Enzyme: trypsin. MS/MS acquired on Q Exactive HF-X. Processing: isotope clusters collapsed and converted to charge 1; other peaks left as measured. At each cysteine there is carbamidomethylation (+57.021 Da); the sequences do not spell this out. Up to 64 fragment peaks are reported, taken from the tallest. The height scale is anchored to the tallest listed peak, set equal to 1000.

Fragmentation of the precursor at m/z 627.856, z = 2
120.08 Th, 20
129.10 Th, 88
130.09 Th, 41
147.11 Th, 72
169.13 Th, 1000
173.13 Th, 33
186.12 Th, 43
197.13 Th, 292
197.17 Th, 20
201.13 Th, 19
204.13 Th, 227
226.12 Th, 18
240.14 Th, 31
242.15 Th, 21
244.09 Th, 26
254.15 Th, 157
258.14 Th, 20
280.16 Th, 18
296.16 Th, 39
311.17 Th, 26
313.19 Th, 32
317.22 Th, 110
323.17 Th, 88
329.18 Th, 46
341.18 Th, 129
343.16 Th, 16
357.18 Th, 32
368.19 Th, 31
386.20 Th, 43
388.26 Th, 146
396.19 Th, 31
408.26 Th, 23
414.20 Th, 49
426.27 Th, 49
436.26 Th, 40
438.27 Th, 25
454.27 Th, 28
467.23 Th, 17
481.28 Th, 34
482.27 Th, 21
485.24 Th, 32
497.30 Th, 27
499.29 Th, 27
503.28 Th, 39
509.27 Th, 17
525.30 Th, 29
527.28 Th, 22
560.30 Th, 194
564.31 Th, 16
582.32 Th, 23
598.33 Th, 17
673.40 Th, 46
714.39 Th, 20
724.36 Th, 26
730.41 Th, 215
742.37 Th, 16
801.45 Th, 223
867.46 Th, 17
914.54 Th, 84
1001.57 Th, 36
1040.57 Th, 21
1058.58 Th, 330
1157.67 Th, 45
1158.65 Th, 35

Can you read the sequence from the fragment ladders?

The precursor's neutral mass is 1253.697 Da, given m/z 627.856 and charge 2+.

y ladder as read from the C-terminus, with water plus a proton (19.018) as the base:
y1 147.11: +128.09 = K
y2 204.13: +57.02 = G
y3 317.22: +113.09 = L/I
y4 388.26: +71.04 = A
y5 503.28: +115.02 = D
y6 560.30: +57.02 = G
y7 673.40: +113.10 = L/I
y8 730.41: +57.01 = G
y9 801.45: +71.04 = A
y10 914.54: +113.09 = L/I
y11 1001.57: +87.03 = S
y12 1058.58: +57.01 = G
y13 1157.67: +99.09 = V
From the last y ion up to MH+: 97.03 = P

Here is the b series, read from the N-terminus and starting from a proton (1.007):
b2 197.13: +196.12 = maybe P + V; order not shown
b3 254.15: +57.02 = G
b4 341.18: +87.03 = S
b5 454.27: +113.09 = L/I
b6 525.30: +71.03 = A
b7 582.32: +57.02 = G
b ion 867.46: +285.14 = maybe E + R, or V + W; order not shown

The peptide in the match is PVGSLAGIGDALGK, at 1253.698 Da by calculation. These steps cannot tell L from I.

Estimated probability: 99%
Interpreted peaks: 129.10 -> y1-H2O, 130.09 -> y1-NH3, 147.11 -> y1, 169.13 -> a2, 186.12 -> y2-H2O, 197.13 -> b2, 204.13 -> y2, 240.14 -> int(GSL-H2O), 242.15 -> int(LAG), 244.09 -> int(GDA), 254.15 -> b3, 258.14 -> int(GSL), 313.19 -> a4, 317.22 -> y3, 323.17 -> b4-H2O, 329.18 -> int(GSLA), 341.18 -> b4, 343.16 -> int(GIGD), 388.26 -> y4, 426.27 -> a5, 436.26 -> b5-H2O, 454.27 -> b5, 503.28 -> y5, 525.30 -> b6, 560.30 -> y6, 564.31 -> b7-H2O, 582.32 -> b7, 673.40 -> y7, 730.41 -> y8, 801.45 -> y9, 867.46 -> b10, 914.54 -> y10, 1001.57 -> y11, 1040.57 -> y12-H2O, 1058.58 -> y12, 1157.67 -> y13